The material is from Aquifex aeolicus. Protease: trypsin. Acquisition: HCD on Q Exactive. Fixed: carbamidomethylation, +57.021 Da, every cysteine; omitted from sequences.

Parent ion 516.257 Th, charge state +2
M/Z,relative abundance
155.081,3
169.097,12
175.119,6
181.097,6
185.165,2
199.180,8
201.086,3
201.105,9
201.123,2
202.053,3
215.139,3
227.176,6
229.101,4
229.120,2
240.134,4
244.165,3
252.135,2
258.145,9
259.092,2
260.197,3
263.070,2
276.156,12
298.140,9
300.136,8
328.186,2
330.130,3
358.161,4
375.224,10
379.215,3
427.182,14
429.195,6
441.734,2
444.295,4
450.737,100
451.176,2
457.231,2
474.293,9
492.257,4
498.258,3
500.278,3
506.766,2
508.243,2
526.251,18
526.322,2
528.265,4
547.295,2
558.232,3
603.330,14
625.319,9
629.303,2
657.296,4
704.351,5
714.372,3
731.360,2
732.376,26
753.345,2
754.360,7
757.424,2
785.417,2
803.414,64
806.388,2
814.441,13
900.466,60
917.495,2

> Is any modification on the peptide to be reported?
No modification to report.

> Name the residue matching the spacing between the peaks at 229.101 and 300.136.
That is a gap of 71.035, so it matches alanine (A) (residue mass 71.037).

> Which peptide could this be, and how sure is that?
MPAEEVVEK (99%)

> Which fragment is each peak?
169.10 int PA, 201.09 int AE, 201.11 a2+, 201.12 int EV-CO, 229.10 b2+, 229.12 int EV, 258.15 y2-H2O+, 259.09 int EE, 276.16 y2+, 298.14 int PAE, 300.14 b3+, 328.19 int EVV, 330.13 int AEE, 358.16 int EEV, 375.22 y3+, 427.18 int PAEE, 429.20 int AEEV, 441.73 y8-H2O++, 450.74 y8++, 457.23 int EEVV, 474.29 y4+, 526.25 int PAEEV, 603.33 y5+, 625.32 int PAEEVV, 657.30 b6+, 714.37 y6-H2O+, 732.38 y6+, 803.41 y7+, 900.47 y8+

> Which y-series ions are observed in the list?
y2, y3, y4, y5, y6, y7 and y8.

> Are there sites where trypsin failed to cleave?
No, none.